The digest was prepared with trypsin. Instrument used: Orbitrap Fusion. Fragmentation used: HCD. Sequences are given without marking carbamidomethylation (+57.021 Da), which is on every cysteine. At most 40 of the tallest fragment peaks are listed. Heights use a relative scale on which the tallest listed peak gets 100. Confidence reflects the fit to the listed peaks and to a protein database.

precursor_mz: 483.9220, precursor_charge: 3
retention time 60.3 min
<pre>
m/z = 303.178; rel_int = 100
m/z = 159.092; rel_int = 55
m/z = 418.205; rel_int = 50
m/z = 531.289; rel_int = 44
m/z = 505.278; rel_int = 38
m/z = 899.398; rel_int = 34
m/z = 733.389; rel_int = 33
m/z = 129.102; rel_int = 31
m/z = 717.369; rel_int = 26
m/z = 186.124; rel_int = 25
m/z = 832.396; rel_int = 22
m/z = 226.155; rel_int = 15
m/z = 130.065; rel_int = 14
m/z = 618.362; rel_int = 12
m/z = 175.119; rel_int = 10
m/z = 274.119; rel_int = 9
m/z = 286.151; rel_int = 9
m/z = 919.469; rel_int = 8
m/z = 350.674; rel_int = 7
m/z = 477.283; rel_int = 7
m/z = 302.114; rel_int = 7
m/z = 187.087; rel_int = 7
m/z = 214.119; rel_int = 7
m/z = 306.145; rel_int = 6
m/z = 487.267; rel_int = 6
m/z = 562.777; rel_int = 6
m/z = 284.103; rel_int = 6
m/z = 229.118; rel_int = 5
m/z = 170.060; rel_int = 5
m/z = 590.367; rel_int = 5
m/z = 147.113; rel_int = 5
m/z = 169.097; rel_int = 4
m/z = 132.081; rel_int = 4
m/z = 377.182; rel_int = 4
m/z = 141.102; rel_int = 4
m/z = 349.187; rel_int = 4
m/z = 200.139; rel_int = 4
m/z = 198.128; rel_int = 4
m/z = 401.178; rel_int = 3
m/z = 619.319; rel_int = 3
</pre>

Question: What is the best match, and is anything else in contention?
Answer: {"KATGFIDWLDQR": "high"}

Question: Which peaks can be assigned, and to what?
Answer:
175.12  y1
303.18  y2
418.21  y3
531.29  y4
717.37  y5
832.40  y6
200.14  b2
505.28  b5
618.36  b6
733.39  b7
919.47  b8
286.15  y2-NH3
401.18  y3-NH3
350.67  y5-NH3^2+
487.27  b5-H2O
477.28  a5
590.37  a6
229.12  internal ID
274.12  internal DW-CO
302.11  internal DW
306.15  internal TGF
377.18  internal ATGF
159.09  imm. W

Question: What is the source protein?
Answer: Ubiquinol--cytochrome c reductase, cytochrome B subunit (SMUL_2522, A0AA86E3F6, Sulfurospirillum multivorans), residues 6 to 17.

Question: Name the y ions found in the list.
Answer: y1, y2, y3, y4, y5 and y6.